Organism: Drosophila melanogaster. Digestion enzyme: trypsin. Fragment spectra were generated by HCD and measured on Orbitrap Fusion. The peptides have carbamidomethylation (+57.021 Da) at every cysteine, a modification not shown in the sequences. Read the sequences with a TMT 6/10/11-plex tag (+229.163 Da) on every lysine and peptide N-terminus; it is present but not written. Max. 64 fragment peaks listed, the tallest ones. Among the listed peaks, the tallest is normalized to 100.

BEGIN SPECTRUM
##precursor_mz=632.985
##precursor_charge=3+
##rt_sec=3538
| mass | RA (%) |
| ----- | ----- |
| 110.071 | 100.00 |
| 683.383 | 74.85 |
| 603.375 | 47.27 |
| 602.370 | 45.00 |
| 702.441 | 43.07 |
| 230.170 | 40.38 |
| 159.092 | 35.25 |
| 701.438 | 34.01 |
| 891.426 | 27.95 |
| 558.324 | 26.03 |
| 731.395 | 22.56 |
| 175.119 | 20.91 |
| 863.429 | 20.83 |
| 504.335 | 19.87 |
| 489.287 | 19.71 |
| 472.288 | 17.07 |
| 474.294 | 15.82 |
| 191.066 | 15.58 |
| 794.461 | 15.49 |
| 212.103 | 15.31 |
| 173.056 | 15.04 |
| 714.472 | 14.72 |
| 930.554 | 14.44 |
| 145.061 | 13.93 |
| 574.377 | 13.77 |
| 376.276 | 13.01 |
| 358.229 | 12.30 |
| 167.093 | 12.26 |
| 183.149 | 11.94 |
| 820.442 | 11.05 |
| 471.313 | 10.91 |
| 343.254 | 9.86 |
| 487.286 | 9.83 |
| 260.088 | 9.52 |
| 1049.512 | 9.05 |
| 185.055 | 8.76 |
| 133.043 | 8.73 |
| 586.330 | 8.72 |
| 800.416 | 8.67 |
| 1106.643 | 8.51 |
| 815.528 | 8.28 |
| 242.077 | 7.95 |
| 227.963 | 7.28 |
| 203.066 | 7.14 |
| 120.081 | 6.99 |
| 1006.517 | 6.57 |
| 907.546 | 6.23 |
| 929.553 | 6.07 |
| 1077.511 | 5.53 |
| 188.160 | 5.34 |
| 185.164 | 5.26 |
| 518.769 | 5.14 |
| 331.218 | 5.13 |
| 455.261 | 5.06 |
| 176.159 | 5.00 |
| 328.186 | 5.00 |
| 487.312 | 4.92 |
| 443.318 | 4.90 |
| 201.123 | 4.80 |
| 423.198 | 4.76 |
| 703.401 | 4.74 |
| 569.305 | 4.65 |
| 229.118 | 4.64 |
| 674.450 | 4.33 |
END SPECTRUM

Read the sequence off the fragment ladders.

From precursor m/z 632.985 and charge 3+, the neutral mass comes to 1895.933 Da.

The y series is read from the C-terminus and starts from water plus a proton (19.018):
y1 175.119: +156.101 = R
y(n) 472.288: +297.169 = unidentified residues
y(n) 586.330: +114.042 = N
y(n) 683.383: +97.053 = P
y(n) 820.442: +137.059 = H
y(n) 1006.517: +186.075 = W
Subtracting the last y ion from MH+: 890.42 = unidentified residues

The b ions, taken from the N-terminus, build up from a proton (1.007):
b1 343.254: +342.247 = L/I with the terminal +229.16
b2 474.294: +131.040 = M
b4 731.395: +257.101 = a mass that would fit A + W, or C(+57.02) + P, or E + Q
b5 891.426: +160.031 = C(+57.02)
b6 1077.511: +186.085 = W

Putting the steps together: LM(257.101 Da)CWHPN(297.169 Da)R. This is not a full sequence. Read L as L or I.

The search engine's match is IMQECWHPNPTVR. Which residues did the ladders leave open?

The gap of 257.101 is QE, calculated 257.101.
The gap of 297.169 is PTV, calculated 297.169.
Whole peptide: calculated 1895.934 Da, measured 1895.933.

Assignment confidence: secure
Fragment matches:
| m/z | ion |
|---|---|
| 110.071 | Imm-H |
| 133.043 | Imm-C(cam) |
| 159.092 | Imm-W |
| 175.119 | y1 |
| 230.170 | cleaved tag |
| 343.254 | b1 |
| 455.261 | y4-17 |
| 472.288 | y4 |
| 474.294 | b2 |
| 569.305 | y5-17 |
| 586.330 | y5 |
| 683.383 | y6 |
| 703.401 | a4 |
| 731.395 | b4 |
| 820.442 | y7 |
| 863.429 | a5 |
| 891.426 | b5 |
| 1006.517 | y8 |
| 1049.512 | a6 |
| 1077.511 | b6 |